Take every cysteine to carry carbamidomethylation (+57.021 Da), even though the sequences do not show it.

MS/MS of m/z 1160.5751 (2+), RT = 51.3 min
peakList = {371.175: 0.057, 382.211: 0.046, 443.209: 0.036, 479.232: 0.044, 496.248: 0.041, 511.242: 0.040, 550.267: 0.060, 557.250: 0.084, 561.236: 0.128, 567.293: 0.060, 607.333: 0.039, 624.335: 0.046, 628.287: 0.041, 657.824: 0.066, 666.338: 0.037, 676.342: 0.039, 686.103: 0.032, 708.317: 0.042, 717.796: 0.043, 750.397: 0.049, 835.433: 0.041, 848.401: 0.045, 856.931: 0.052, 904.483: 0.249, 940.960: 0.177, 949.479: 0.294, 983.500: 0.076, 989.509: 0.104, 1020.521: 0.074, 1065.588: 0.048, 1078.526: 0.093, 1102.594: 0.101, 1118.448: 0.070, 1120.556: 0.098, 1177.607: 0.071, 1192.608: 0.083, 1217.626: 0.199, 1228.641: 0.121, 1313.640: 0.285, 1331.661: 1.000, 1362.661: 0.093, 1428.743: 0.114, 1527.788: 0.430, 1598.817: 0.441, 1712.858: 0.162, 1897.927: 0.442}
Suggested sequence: GPLENLLDHLDNPVANNAWAF
Confidence: 99%
Modifications: none
Source protein: Chlorophyll a-b binding protein 3, chloroplastic (LHCB3, Q9S7M0)
Taxon: Arabidopsis thaliana
Cleavage: one end was not made by the enzyme
Residues whose order the peaks leave open: G1-N5, L7-H9, P13-V14, N17-A18, W19-F21
Peak labels:
- 1331.661: b12
- 1897.927: b18
- 1598.817: b15
- 1527.788: b14
- 949.479: b18 2+
- 1313.640: b12-H2O
- 1217.626: b11
- 940.960: b18-NH3 2+
- 1712.858: b16
- 989.509: b9
- 1102.594: b10
- 657.824: b12-NH3 2+
- 567.293: internal PVANNA
- 856.931: b16 2+
- 382.211: internal NPVA
- 624.335: b6
- 835.433: b8-NH3
- 511.242: b5
- 666.338: b12 2+

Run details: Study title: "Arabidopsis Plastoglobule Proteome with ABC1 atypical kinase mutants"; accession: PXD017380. The biological source of the sample is Arabidopsis thaliana. The sample: strain: Col-0; time: 2.5 weeks growth; medium: soil, 16 hour photoperiod. Protease: trypsin. The instrument in this experiment was Q Exactive.